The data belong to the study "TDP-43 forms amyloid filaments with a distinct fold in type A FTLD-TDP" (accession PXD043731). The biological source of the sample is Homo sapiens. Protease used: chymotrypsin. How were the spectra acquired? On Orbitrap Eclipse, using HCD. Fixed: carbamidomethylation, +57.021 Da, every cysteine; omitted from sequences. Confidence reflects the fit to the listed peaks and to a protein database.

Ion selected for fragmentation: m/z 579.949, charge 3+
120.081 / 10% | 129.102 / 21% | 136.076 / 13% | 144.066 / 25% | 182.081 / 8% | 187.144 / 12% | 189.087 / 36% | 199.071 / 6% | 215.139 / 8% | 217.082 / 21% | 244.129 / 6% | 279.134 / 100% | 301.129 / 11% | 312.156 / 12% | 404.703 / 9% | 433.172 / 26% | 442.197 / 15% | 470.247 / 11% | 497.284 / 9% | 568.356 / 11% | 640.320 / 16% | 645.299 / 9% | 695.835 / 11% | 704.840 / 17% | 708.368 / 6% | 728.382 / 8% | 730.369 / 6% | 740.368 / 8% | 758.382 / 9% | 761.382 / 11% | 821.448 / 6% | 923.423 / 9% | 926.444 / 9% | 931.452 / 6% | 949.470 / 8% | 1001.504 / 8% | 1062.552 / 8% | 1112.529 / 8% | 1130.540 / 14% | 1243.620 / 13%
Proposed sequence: DTIEDKLDTKHYPY [0.99]
Mods: none
Chemical formula: C78H116N18O27
Explained intensity: 57%
Backbone bonds with an ion: 8 of 13
From protein: Syntaxin-binding protein 1 (STXBP1, P61764)
Protein's organism: Homo sapiens
Cleavage: one end was not made by the enzyme
Ion assignments:
120.081 / 10% "none" | 129.102 / 21% "none" | 136.076 / 13% "Y immonium" | 144.066 / 25% "none" | 182.081 / 8% "y(1)" | 187.144 / 12% "internal-TI-CO" | 189.087 / 36% "a(2)" | 199.071 / 6% "b(2)-H2O" | 215.139 / 8% "internal-TI" | 217.082 / 21% "b(2)" | 244.129 / 6% "internal-DK" | 279.134 / 100% "y(2)" | 301.129 / 11% "internal-HY" | 312.156 / 12% "b(3)-H2O" | 404.703 / 9% "y(6)++" | 433.172 / 26% "none" | 442.197 / 15% "y(3)" | 470.247 / 11% "none" | 497.284 / 9% "none" | 568.356 / 11% "none" | 640.320 / 16% "y(10)++" | 645.299 / 9% "none" | 695.835 / 11% "y(11)-H2O++" | 704.840 / 17% "y(11)++" | 708.368 / 6% "none" | 728.382 / 8% "none" | 730.369 / 6% "none" | 740.368 / 8% "none" | 758.382 / 9% "none" | 761.382 / 11% "y(12)++" | 821.448 / 6% "none" | 923.423 / 9% "y(7)" | 926.444 / 9% "none" | 931.452 / 6% "none" | 949.470 / 8% "none" | 1001.504 / 8% "none" | 1062.552 / 8% "none" | 1112.529 / 8% "none" | 1130.540 / 14% "none" | 1243.620 / 13% "none"